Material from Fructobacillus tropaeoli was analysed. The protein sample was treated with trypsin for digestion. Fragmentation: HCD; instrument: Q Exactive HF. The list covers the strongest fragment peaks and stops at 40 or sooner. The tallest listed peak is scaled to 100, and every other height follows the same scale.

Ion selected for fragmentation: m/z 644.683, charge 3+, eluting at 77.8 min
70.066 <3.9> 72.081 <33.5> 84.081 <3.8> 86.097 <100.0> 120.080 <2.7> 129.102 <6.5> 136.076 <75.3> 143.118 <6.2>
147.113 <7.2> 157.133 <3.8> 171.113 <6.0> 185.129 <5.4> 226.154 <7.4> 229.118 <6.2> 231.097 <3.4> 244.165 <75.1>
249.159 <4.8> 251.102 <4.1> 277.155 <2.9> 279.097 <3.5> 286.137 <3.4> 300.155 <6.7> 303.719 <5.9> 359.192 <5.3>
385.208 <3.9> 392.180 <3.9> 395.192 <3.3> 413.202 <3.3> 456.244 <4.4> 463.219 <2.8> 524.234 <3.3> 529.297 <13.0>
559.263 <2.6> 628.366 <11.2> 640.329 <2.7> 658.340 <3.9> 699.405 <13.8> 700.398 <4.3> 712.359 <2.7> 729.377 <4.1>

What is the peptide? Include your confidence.
QSLTEVALDYLAVGLDPK, very strong, 99%

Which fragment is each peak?
imm P = 70.07, imm V = 72.08, imm K-17 = 84.08, imm L/I = 86.10, y1-18 = 129.10, imm Y = 136.08, internal VA-28 = 143.12, y1 = 147.11, internal AL-28 = 157.13, internal VA = 171.11, internal AL = 185.13, y2-18 = 226.15, internal EV = 229.12, internal TE = 231.10, y2 = 244.17, internal YL-28 = 249.16, internal DY-28 = 251.10, internal YL = 277.16, internal DY = 279.10, internal GLD = 286.14, internal EVA = 300.16, y3 = 359.19, internal VGLD = 385.21, internal LDY = 392.18, b4-17 = 413.20, internal ALDY = 463.22, y5 = 529.30, y6 = 628.37, b6-18 = 640.33, b6 = 658.34, y7 = 699.41, b7 = 729.38

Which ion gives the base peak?
For m/z 86.097, the assignment is imm L/I: the immonium ion of leucine or isoleucine.

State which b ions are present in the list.
b6 and b7.